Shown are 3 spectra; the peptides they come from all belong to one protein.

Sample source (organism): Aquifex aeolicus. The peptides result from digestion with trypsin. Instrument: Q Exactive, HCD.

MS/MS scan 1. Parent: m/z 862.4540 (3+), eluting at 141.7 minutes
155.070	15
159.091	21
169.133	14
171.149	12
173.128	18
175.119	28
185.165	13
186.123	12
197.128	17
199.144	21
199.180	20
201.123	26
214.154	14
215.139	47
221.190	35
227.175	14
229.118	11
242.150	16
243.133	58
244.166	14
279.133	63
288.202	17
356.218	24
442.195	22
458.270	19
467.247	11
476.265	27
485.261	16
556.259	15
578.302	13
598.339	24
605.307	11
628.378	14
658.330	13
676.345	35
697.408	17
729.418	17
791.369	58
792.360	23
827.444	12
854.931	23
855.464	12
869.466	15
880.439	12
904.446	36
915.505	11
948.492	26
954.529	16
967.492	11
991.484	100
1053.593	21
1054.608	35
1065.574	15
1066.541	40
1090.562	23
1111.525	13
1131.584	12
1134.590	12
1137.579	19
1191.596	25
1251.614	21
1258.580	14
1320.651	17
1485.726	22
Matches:
#1 EILELVDGPVSLETVSLDAEGMIR, 0.99
Peak assignments:
mz,ion
991.484,y9
243.133,b2
791.369,y7
215.139,a2
904.446,y8
676.345,y6
175.119,y1
476.265,y4
948.492,b9-H2O
201.123,int(SL)
1191.596,y11
598.339,b5
356.218,b3
1090.562,y10
199.180,int(IL-CO)
173.128,int(SL-CO)
288.202,y2
697.408,b6
197.128,int(PV)
1320.651,y12
485.261,b4
1065.574,b10
869.466,b8
227.175,int(IL)
169.133,int(PV-CO)
658.330,y6-H2O
1134.590,b11-H2O
229.118,int(LD)
467.247,b4-H2O
605.307,y5

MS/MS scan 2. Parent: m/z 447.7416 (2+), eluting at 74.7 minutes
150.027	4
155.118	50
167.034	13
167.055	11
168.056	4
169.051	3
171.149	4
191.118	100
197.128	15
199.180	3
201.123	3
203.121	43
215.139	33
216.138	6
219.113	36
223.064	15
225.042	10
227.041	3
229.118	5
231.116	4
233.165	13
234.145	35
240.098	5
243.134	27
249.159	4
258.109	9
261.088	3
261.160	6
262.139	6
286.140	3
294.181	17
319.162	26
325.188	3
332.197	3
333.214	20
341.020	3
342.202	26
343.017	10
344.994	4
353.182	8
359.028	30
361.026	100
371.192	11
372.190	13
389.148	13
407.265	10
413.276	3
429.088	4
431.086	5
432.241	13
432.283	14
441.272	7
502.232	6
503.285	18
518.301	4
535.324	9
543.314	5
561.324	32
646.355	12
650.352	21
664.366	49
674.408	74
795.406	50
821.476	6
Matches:
#1 VMEQLFK, 0.99
Peak assignments:
mz,ion
795.406,y6
664.366,y5
203.121,a2
294.181,y2
646.355,y5-H2O
407.265,y3
535.324,y4
231.116,b2
518.301,y4-NH3

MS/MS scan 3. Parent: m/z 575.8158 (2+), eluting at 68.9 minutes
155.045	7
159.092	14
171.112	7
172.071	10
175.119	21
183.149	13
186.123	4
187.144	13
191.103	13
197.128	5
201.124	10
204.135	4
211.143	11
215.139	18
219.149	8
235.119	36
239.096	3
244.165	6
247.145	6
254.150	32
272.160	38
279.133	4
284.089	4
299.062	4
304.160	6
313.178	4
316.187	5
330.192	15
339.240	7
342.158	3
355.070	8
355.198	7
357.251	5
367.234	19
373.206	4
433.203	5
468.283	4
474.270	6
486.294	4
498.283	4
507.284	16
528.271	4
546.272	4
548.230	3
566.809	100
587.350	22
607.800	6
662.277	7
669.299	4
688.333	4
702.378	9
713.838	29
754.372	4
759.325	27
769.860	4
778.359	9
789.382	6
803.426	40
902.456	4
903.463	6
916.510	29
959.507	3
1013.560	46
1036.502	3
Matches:
#1 HPLTDIGLER, 0.99
Peak assignments:
mz,ion
566.809,precursor-H2O++
1013.560,y9
803.426,y7
235.119,b2
916.510,y8
587.350,y5
175.119,y1
215.139,int(LT)
507.284,y9++
330.192,b3-H2O
183.149,int(PL-CO)
187.144,int(LT-CO)
211.143,int(PL)
702.378,y6
171.112,int(IG)
304.160,y2
474.270,y4
197.128,int(LT-H2O)
546.272,b5-H2O
498.283,y9-H2O++
Further peaks fit a co-eluting peptide: GNEPDRIWPNDEER [z=3] - b2 172.071, y3 433.203, y4 548.230, y5 662.277, b6 669.299, y6 759.325

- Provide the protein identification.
  Probable transaldolase (tal, O66520).

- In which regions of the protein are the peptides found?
  EILELVDGPVSLETVSLDAEGMIR (45-68), VMEQLFK (188-194), HPLTDIGLER (195-204).

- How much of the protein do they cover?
  The covered part amounts to 41 of 217 residues (19%).